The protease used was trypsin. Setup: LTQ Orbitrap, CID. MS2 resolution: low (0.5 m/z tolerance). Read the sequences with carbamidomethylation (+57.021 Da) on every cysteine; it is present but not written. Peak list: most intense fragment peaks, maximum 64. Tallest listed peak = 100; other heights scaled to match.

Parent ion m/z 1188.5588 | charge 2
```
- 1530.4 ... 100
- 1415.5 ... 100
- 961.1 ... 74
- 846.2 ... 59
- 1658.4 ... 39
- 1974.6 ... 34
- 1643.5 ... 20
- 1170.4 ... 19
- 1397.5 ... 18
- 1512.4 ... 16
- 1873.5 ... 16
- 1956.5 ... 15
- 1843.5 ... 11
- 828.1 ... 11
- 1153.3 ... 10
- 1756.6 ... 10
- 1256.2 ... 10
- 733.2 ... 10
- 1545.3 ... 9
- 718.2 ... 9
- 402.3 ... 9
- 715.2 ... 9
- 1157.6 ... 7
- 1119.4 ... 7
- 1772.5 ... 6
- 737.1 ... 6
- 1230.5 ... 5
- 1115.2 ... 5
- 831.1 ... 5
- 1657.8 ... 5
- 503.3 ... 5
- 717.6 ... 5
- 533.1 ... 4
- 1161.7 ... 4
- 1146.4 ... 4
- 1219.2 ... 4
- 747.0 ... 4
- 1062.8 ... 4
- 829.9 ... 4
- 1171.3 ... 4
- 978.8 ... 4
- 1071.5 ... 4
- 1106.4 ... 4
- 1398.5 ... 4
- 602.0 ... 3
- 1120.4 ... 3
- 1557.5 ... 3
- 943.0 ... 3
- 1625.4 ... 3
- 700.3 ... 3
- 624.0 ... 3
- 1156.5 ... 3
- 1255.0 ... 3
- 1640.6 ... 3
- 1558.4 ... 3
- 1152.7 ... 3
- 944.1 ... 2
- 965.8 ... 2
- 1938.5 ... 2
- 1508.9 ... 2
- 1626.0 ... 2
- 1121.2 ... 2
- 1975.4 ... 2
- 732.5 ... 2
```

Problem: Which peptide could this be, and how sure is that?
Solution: VCCLSIIDPGDSDIINTTPASQ
Reliability: 0.99
Competing matches: -

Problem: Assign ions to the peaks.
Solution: 1530.4 is y15; 1415.5 is y14; 961.1 is b8; 846.2 is b7; 1658.4 is b15; 1974.6 is b18; 1643.5 is y16; 1397.5 is y14-H2O; 1512.4 is y15-H2O; 1873.5 is b17; 1956.5 is b18-H2O or y19; 1843.5 is y18; 828.1 is b7-H2O; 1756.6 is y17; 733.2 is b6; 1545.3 is b14; 718.2 is y7; 715.2 is b6-H2O; 1772.5 is b16; 1230.5 is b11; 1115.2 is b10; 831.1 is y8; 533.1 is b4; 1146.4 is y11; 602.0 is b5-H2O; 943.0 is b8-H2O; 1625.4 is y16-H2O; 1640.6 is b15-H2O

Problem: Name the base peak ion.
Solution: It is y15 at m/z 1530.4: the last 15 residues (DPGDSDIINTTPASQ), charge 1+.

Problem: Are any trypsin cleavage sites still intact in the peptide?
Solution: Missed sites: 0.